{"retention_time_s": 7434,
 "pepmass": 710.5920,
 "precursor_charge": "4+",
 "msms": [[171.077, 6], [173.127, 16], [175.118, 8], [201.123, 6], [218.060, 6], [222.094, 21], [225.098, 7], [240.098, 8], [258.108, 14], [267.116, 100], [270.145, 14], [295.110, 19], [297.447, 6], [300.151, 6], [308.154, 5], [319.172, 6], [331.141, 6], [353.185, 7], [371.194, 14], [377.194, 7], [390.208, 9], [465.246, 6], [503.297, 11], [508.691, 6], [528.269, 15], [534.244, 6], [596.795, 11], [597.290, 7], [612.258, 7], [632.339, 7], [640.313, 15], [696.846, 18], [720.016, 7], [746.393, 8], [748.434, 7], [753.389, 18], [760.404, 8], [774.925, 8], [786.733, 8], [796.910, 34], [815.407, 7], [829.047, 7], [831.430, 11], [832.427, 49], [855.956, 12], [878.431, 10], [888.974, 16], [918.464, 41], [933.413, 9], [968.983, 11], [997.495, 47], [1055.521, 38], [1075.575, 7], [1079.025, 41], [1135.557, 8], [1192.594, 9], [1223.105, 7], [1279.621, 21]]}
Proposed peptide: MYTSSLYGC(+57.02)LASLLSHHSAQELAGSR
Certainty: 0.99
Precursor mass error: -1.4 ppm; Explained intensity: 78%; Protein: Hydroxymethylglutaryl-CoA synthase, mitochondrial (HMGCS2, P54868); Protein's organism: Homo sapiens; Observed mass: 2838.339 Da; Termini: one end was not made by the enzyme; Order not shown by the fragments: M1-Y2, G24-S25
Matched peaks: internal-SL-CO = 173.127, y1 = 175.118, internal-SL = 201.123, internal-GC(+57.02) = 218.060, internal-SH = 225.098, internal-QE-H2O = 240.098, internal-QE = 258.108, a2 = 267.116, b2 = 295.110, y6-NH3++ = 308.154, y3 = 319.172, internal-GC(+57.02)L = 331.141, internal-QEL = 371.194, y4 = 390.208, y5 = 503.297, y10++ = 528.269, y11++ = 596.795, y6 = 632.339, y12++ = 640.313, y13++ = 696.846, y14++ = 753.389, y7 = 760.404, y15++ = 796.910, y23+++ = 815.407, y8 = 831.430, y16++ = 832.427, y17++ = 888.974, y9 = 918.464, y18++ = 968.983, y19++ = 997.495, y10 = 1055.521, y20++ = 1079.025, y21++ = 1135.557, y11 = 1192.594, y12 = 1279.621

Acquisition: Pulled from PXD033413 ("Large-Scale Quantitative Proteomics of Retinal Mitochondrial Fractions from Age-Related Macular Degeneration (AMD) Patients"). Biological source: Homo sapiens. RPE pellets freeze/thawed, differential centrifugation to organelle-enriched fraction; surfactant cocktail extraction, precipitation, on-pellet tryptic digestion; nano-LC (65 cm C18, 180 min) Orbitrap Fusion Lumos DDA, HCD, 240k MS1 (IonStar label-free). The sample: material: retinal pigment epithelium, organelle-enriched fraction; clinical group: no AMD (Minnesota Grading System stage 1). The proteins underwent trypsin digestion. MS/MS acquired on Orbitrap Fusion Lumos.